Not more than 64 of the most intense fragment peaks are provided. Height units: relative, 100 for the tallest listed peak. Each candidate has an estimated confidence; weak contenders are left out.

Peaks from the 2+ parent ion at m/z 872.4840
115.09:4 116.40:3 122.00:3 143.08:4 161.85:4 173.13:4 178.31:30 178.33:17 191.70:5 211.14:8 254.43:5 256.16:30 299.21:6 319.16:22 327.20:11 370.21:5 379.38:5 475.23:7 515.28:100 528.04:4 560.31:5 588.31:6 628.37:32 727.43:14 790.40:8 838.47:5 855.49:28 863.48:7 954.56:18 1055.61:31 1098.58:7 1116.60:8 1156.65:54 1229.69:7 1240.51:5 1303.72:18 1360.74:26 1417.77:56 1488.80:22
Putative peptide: AALAGGFTTVQVLPVGDK 99%
PTMs: none; Theoretical neutral mass: 1742.9567 Da; Explained intensity: 84%; Bond coverage: 13 of 17; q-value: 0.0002; Observed mass: 1742.953 Da; Order not fixed by the main ion series: P14-V15, G16-K18
Peaks accounted for: {"115.09": "a2", "143.08": "b2", "211.14": "internal-LP", "256.16": "b3", "299.21": "a4", "319.16": "y3", "327.20": "b4", "515.28": "y5", "588.31": "b7", "628.37": "y6", "727.43": "y7", "790.40": "b9", "838.47": "y8-NH3", "855.49": "y8", "863.48": "prec-H2O++", "954.56": "y9", "1055.61": "y10", "1098.58": "b12-H2O", "1116.60": "b12", "1156.65": "y11", "1229.69": "b13", "1303.72": "y12", "1360.74": "y13", "1417.77": "y14", "1488.80": "y15"}

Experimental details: Species in the dataset: Yarrowia lipolytica and Rhodotorula toruloides. The sample: strain: IFO0880; material: cells; method: label-free data-dependent acquisition, Orbitrap Fusion Lumos. Digestion was done with trypsin. Acquired with HCD fragmentation.